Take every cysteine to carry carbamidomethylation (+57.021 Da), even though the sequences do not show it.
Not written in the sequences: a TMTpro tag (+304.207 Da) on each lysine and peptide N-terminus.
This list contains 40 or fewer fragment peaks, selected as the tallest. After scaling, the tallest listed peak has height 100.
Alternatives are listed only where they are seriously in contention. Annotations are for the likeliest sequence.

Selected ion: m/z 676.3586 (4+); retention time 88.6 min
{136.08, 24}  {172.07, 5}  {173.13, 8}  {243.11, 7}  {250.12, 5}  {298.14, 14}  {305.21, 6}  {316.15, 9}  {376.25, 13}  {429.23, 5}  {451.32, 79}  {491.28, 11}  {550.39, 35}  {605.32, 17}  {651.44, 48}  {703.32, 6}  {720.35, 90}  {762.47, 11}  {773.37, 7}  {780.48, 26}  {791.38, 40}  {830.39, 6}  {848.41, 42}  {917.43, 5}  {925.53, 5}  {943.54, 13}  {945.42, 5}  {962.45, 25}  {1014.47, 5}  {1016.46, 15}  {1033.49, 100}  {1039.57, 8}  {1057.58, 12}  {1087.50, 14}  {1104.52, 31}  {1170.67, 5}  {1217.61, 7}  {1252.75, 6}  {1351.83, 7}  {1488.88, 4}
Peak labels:
451.32,y1
550.39,y2
651.44,y3
780.48,y4
943.54,y5
1057.58,y6
1170.67,y7
376.25,b1
491.28,b2
605.32,b3
720.35,b4
791.38,b5
848.41,b6
962.45,b7
1033.49,b8
1104.52,b9
1217.61,b10
762.47,y4-18
925.53,y5-18
1039.57,y6-18
703.32,b4-17
773.37,b5-18
830.39,b6-18
945.42,b7-17
1016.46,b8-17
1087.50,b9-17
172.07,int. GN
243.11,int. AGN
298.14,int. IDS-18
316.15,int. IDS
429.23,int. IDSL
136.08,imm. Y
305.21,intact tag
Match: ADNDAGNAAIDSLLNYETVK
ID confidence: 99%
Modifications: only the fixed ones | Elemental formula: C104[13C]14H190N26[15N]4O41 | Monoisotopic mass: 2701.4056 Da | Bond coverage: 17 of 19 | Taxon: Rattus norvegicus | Observed mass: 2701.405 Da

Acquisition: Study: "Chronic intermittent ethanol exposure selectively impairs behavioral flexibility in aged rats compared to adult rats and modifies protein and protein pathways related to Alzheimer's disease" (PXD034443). The biological source of the sample is Rattus norvegicus. Proteins were proteolysed with trypsin. Recorded on Q Exactive HF.